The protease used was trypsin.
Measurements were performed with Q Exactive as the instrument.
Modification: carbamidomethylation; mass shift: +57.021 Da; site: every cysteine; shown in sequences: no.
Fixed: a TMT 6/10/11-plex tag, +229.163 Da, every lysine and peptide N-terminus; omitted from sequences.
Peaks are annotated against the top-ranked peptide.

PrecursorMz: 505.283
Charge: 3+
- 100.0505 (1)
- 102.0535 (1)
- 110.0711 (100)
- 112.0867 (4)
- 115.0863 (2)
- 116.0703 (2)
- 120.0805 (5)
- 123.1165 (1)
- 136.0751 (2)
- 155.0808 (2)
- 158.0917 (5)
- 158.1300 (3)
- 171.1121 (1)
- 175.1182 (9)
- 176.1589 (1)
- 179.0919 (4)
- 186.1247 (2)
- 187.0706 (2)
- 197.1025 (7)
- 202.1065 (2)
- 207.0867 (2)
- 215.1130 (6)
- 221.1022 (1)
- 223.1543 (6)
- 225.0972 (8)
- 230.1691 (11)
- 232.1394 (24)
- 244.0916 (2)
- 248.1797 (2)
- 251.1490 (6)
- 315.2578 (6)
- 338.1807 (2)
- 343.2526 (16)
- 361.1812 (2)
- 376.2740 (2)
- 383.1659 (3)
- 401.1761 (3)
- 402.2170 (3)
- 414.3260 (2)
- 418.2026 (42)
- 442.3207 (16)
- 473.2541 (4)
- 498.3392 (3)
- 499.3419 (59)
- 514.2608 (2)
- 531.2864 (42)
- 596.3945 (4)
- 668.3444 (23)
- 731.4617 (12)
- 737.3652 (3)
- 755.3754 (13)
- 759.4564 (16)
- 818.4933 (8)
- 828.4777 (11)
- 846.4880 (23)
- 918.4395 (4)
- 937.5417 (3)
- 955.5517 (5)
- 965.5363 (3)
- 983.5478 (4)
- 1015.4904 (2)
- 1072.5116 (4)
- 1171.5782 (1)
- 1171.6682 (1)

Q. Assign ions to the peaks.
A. 175.1182 = y1 +R, 232.1394 = y2 +G, 361.1812 = y3 +E, 418.2026 = y4 +G, 531.2864 = y5 +L, 668.3444 = y6 +H, 755.3754 = y7 +S, 918.4395 = y8 +Y, 1015.4904 = y9 +P, 1072.5116 = y10 +G, 1171.5782 = y11 +V, 343.2526 = b1 +L, 442.3207 = b2 +V, 499.3419 = b3 +G, 596.3945 = b4 +P, 759.4564 = b5 +Y, 846.4880 = b6 +S, 983.5478 = b7 +H, 158.0917 = y1-NH3, 215.1130 = y2-NH3, 401.1761 = y4-NH3, 514.2608 = y5-NH3, 737.3652 = y7-H2O, 828.4777 = b6-H2O, 965.5363 = b7-H2O, 315.2578 = a1, 414.3260 = a2, 731.4617 = a5, 818.4933 = a6, 955.5517 = a7, 155.0808 = int GP, 171.1121 = int LG, 187.0706 = int GE, 197.1025 = int SH-CO, 207.0867 = int SH-H2O, 223.1543 = int HL-CO, 225.0972 = int SH, 244.0916 = int GEG, 251.1490 = int HL, 338.1807 = int SHL, 102.0535 = Imm-E, 110.0711 = Imm-H, 112.0867 = Imm-R-NH3, 136.0751 = Imm-Y, 230.1691 = intact tag

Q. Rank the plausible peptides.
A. LVGPYSHLGEGR, 99%

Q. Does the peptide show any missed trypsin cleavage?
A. None were missed.